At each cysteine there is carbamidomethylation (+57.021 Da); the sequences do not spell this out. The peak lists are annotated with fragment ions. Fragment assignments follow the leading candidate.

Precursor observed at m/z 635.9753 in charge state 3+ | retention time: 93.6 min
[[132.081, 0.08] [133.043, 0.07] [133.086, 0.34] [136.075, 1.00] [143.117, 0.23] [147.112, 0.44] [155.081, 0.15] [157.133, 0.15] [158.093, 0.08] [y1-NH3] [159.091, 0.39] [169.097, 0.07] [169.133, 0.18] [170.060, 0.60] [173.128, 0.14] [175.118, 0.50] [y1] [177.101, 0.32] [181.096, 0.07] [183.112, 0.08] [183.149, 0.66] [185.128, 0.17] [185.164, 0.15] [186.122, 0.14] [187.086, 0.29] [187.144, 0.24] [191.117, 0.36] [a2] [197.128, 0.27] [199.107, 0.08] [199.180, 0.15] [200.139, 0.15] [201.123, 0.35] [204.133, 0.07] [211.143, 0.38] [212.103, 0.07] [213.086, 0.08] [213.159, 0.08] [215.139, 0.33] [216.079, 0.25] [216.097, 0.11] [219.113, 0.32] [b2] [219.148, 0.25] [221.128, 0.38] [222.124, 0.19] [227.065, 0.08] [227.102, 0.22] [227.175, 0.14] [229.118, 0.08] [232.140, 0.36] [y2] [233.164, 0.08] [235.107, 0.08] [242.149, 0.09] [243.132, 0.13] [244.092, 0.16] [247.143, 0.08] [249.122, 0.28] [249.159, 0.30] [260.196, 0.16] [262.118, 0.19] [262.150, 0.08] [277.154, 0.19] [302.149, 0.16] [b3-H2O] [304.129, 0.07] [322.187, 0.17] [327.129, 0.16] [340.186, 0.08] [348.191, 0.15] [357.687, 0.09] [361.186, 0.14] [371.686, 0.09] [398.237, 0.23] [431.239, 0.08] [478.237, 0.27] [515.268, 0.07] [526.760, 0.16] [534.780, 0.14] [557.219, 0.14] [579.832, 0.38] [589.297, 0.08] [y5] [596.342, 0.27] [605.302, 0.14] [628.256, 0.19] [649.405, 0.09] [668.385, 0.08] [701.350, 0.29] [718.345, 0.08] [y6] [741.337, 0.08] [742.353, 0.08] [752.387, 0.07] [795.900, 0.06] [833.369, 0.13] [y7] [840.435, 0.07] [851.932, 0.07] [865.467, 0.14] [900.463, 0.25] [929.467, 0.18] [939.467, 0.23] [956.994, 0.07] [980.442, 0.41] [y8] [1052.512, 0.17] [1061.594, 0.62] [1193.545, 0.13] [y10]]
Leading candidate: FATFVFNVFDENKDGR (confidence 90%)
Mods: none
Monoisotopic mass: 1904.9057 Da
Precursor error: -0.9 ppm
Bonds covered: 8 of 15
Protein: Neuronal calcium sensor 1 (NCS1, P62166)
Location: 64-79
Protein's organism: Homo sapiens
Measured neutral mass: 1904.904 Da
Residues the ladder does not order: F1-A2, T3-F6, N7-V8, N12-D14

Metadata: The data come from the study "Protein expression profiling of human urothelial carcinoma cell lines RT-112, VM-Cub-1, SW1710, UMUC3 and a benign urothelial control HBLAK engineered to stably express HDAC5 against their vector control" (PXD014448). The sample derives from Homo sapiens. Conditions of this sample: strain: SW1710; material: cultured cells; genotype: HDAC5 overexpression (lentiviral); health: urothelial carcinoma; medium: DMEM GlutaMAX with 10% fetal calf serum. Protein digestion was performed with trypsin. Spectra were acquired by HCD fragmentation; the instrument was Q Exactive.